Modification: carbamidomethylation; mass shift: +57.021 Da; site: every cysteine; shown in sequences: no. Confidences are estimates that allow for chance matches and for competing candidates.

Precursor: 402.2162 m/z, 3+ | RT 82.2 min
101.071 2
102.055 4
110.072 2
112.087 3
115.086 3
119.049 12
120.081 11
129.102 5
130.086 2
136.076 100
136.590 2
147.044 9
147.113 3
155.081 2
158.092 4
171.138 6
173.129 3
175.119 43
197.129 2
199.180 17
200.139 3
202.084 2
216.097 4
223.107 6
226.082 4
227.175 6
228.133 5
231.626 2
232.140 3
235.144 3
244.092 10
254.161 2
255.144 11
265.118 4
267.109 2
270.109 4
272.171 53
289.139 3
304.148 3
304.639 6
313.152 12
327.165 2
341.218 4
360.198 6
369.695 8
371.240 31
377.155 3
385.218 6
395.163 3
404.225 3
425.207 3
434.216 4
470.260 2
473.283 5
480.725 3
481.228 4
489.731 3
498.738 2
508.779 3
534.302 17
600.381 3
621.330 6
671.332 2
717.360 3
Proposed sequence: LLNENSYVPR, probability 0.99
Mods: none | Elemental formula: C53H85N15O17 | Error: +1.6 ppm | Share of listed intensity explained: 68% | Cleavages seen: 8 of 9 | Organism: Homo sapiens | Stretches of unproven order: none
What each peak is: imm(E) = 102.055; imm(R-NH3) = 112.087; imm(Y) = 136.076; y2^2+ = 136.590; y1-NH3 = 158.092; y1 = 175.119; internal VP = 197.129; a2 = 199.180; internal LN-CO = 200.139; internal NE-CO = 216.097; internal NE-H2O = 226.082; b2 = 227.175; internal LN = 228.133; internal NE = 244.092; y2-H2O = 254.161; y2-NH3 = 255.144; y2 = 272.171; b3 = 341.218; y3 = 371.240; b4 = 470.260; y8-H2O^2+ = 480.725; y8-H2O^2+ M+1 = 481.228; y8^2+ = 489.731; y4 = 534.302; y5 = 621.330; b6 = 671.332; y6-H2O = 717.360

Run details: Taxon: Homo sapiens. The digesting enzyme was trypsin. Which fragmentation method? HCD.